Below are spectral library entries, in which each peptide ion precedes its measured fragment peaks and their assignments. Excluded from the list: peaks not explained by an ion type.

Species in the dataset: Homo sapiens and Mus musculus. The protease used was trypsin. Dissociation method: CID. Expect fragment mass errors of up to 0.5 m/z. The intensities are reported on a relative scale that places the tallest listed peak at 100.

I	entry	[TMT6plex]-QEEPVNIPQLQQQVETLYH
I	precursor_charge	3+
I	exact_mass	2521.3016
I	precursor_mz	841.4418
  319.20:3 <y2>
  520.39:19 <b7(2+)>
  533.22:11 <y4>
  616.23:12 <b3>
  617.16:2 <b3 iso1>
  629.90:5 <y10(2+)>
  662.38:11 <y5>
  663.29:3 <y5 iso1>
  733.82:10 <y12-NH3(2+) or y12-H2O(2+)>
  742.68:100 <y12(2+)>
  761.45:8 <y6>
  799.23:9 <y13(2+)>
  812.47:6 <b5>
  813.31:2 <b5 iso1>
  817.46:3 <b12(2+)>
  881.71:6 <b13(2+)>
  889.37:5 <y7>
  926.56:19 <b6>
  930.91:10 <b14(2+)>
  995.47:4 <b15(2+)>
  1000.49:3 <y8-NH3>
  1017.51:7 <y8>
  1018.41:3 <y8 iso1>
  1039.56:73 <b7>
  1040.74:23 <b7 iso1>
  1046.14:2 <b16(2+)>
  1145.66:5 <y9>
  1146.70:2 <y9 iso1>
  1184.23:6 <b18(2+)>
  1264.71:4 <b9>
  1483.86:20 <y12>
  1484.85:9 <y12 iso1>
  1505.91:3 <b11>
  1506.98:2 <b11 iso1>
$$$$
How sure: almost certain, 99%

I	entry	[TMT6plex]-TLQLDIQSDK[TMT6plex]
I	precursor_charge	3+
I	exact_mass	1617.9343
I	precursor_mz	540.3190
  353.70:35 <y4(2+)>
  376.32:30 <y1>
  400.97:45 <b5(2+)>
  410.34:18 <y5(2+)>
  457.24:99 <b6(2+)>
  491.29:30 <y2>
  492.32:4 <y2 iso1>
  512.26:12 <b7-H2O(2+)>
  521.44:12 <b7(2+)>
  534.29:40 <prec-H2O(3+)>
  555.92:12 <b8-H2O(2+)>
  560.38:9 <y3-H2O>
  564.97:29 <b8(2+)>
  578.31:100 <y3>
  579.18:4 <y3 iso1>
  685.35:8 <b4>
  706.43:33 <y4>
  707.53:4 <y4 iso1>
  800.38:65 <b5>
  801.44:9 <b5 iso1>
  913.54:35 <b6>
$$$$
How sure: almost certain, 99%

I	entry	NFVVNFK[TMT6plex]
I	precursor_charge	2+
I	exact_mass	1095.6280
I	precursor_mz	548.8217
  262.23:69 <b2>
  344.33:7 <b3-NH3>
  361.14:43 <b3>
  376.29:59 <y1>
  418.63:5 <y5(2+)>
  460.31:67 <b4>
  539.76:73 <prec-H2O(2+)>
  574.31:8 <b5>
  637.25:88 <y3>
  704.34:13 <b6-NH3>
  719.52:12 <y4-NH3>
  721.39:35 <b6>
  736.49:100 <y4>
  835.43:44 <y5>
$$$$
How sure: almost certain, 98%